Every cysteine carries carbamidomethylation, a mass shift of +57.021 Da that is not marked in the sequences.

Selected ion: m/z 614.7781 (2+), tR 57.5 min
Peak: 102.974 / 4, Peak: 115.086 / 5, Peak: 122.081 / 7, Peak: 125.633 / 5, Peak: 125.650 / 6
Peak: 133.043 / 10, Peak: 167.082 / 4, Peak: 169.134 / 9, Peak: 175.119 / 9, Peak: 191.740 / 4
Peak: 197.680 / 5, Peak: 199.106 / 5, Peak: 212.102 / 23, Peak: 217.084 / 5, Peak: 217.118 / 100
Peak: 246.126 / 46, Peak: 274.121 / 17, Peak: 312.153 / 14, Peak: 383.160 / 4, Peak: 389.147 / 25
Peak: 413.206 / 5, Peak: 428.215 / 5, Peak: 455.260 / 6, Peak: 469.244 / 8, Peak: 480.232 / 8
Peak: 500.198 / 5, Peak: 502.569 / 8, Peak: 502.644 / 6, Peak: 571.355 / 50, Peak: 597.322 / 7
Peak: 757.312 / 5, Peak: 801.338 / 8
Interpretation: CLDPVDTPNPT
Assignment confidence: moderate
Alternatives: none close
Observed mass: 1227.542 Da
Peak assignments:
m/z 217.118: y2 +PT
m/z 428.215: y4 +PN
m/z 274.121: b2 +CL
m/z 389.147: b3 +D
m/z 801.338: b7
m/z 199.106: y2-H2O
m/z 133.043: a1
m/z 246.126: a2
m/z 212.102: int PN
m/z 312.153: int DPV

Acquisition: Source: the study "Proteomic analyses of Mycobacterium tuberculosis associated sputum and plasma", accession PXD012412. Species listed for the study: Mycobacterium tuberculosis and Homo sapiens. Proteomic survey of sputum and blood plasma from people with active tuberculosis, latent tuberculosis and healthy individuals, aiming to find biomarkers that distinguish infection outcomes. Sample conditions: extract: FASP tryptic digest. Digestion: trypsin. The fragmentation method was HCD, and the measurements were made on Q Exactive.